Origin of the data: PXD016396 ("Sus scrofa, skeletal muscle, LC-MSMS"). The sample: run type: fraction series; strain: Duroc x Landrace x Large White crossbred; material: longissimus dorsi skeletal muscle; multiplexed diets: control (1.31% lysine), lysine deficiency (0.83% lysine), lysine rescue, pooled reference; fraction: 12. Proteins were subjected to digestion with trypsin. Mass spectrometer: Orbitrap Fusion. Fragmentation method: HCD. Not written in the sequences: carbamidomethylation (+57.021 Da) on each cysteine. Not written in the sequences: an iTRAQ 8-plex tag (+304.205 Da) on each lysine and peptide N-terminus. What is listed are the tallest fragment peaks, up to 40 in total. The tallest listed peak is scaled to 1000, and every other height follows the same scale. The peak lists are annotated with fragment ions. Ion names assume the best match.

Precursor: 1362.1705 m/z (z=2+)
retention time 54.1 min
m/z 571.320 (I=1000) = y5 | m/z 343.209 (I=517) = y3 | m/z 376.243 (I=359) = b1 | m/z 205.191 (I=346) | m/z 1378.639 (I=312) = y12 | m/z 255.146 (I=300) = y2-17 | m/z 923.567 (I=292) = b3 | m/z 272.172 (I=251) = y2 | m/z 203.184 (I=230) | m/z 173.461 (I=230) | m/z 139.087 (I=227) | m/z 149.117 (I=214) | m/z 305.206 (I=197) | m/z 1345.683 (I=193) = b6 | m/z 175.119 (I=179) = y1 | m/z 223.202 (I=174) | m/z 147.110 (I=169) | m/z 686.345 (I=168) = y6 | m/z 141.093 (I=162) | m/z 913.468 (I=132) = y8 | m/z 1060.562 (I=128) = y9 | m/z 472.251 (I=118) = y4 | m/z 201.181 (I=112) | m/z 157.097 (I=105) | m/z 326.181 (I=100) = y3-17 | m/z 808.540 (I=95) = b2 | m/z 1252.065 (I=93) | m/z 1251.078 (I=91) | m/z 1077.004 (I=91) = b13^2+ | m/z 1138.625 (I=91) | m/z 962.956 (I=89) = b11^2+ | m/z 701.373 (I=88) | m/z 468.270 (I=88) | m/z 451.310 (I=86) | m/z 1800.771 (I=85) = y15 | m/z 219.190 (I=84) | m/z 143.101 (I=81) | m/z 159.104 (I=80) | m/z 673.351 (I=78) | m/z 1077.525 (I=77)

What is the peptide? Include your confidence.
AKDFCDSCAFNIDVEAPR, firm

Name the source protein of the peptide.
Myosin-binding protein C, fast-type (A0A8D1L1H3), residues 140 to 157; number of other genes with the same peptide: 7.

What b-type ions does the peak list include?
b1, b2, b3, b6, b11 and b13.

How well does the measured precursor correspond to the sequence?
Compared with the calculated m/z (1362.1725), the error amounts to -1.5 ppm.